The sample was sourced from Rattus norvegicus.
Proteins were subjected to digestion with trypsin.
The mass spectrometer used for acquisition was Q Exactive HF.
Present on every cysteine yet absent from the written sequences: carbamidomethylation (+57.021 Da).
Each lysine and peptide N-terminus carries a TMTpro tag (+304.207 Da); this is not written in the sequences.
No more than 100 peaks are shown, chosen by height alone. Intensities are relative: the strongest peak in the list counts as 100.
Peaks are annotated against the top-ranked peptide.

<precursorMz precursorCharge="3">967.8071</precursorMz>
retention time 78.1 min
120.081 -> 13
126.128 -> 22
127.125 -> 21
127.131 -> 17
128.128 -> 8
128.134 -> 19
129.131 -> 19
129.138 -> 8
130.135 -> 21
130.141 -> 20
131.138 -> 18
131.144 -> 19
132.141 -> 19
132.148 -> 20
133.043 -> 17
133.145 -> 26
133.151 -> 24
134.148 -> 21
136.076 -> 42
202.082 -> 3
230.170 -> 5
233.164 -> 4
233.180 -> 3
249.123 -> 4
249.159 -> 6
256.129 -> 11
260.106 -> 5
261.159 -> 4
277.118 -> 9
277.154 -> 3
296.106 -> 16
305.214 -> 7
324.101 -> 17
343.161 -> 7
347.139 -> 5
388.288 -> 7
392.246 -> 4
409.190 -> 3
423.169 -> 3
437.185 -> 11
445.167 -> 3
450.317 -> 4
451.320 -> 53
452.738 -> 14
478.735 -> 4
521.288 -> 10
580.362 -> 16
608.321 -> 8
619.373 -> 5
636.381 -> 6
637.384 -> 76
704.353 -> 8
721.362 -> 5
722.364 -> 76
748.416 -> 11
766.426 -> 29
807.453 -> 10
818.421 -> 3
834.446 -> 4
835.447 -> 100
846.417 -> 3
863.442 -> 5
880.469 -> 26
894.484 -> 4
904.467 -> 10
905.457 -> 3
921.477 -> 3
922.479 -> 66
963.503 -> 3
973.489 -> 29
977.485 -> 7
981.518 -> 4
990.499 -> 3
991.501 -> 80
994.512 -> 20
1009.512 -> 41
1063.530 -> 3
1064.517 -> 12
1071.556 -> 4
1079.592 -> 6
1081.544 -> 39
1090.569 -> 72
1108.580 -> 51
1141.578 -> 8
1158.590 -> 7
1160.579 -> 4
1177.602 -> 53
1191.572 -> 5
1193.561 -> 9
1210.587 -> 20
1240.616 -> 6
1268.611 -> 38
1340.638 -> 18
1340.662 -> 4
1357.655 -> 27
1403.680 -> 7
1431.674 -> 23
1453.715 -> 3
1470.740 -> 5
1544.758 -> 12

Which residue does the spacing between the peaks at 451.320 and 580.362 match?
The observed gap, 129.042, agrees with the residue mass of glutamate (E), 129.043.

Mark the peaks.
835.447	b_5
991.501	b_7-H2O
637.384	y_3
722.364	b_4
1090.569	b_8-H2O
922.479	b_6
451.320	y_1
1108.580	b_8
136.076	Imm-Y
1009.512	b_7
1081.544	y_7
1268.611	b_9
766.426	y_4
1357.655	y_9
880.469	y_5
133.145	reporter ion
133.151	reporter ion
1431.674	b_10
126.128	reporter ion
134.148	reporter ion
130.135	reporter ion
127.125	reporter ion
1210.587	y_8
130.141	reporter ion
132.148	reporter ion
994.512	y_6
131.144	reporter ion
128.134	reporter ion
129.131	reporter ion
132.141	reporter ion
1340.638	y_9-NH3
131.138	reporter ion
127.131	reporter ion
133.043	Imm-C(cam)
324.101	int(CY)
296.106	int(CY-CO)
580.362	y_2
120.081	Imm-F
1064.517	y_7-NH3
1544.758	b_11
437.185	int(CYI)
748.416	y_4-H2O
904.467	b_6-H2O
521.288	b_2
807.453	a_5
277.118	int(FE)
1193.561	y_8-NH3
608.321	b_3
128.128	reporter ion
704.353	b_4-H2O
129.138	reporter ion
305.214	whole tag
1403.680	a_10
977.485	y_6-NH3
1240.616	a_9
249.159	int(YI-CO)
1470.740	y_10
260.106	int(VC)
619.373	y_3-H2O
863.442	y_5-NH3
347.139	int(SVC)
392.246	b_1
261.159	int(IF)
249.123	int(FE-CO)
233.164	int(IF-CO)
981.518	a_7
894.484	a_6
1063.530	y_7-H2O
202.082	int(SN)
1453.715	y_10-NH3
277.154	int(YI)
445.167	int(ESNN)
818.421	b_5-NH3
423.169	int(VCY)
905.457	b_6-NH3

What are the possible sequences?
SESNLSSVCYIFESNNEGEK, high, 99%

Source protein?
Adaptor protein, phosphotyrosine interacting with PH domain and leucine zipper 1 (Appl1, A0ABK0M7T7), residues 607 to 626.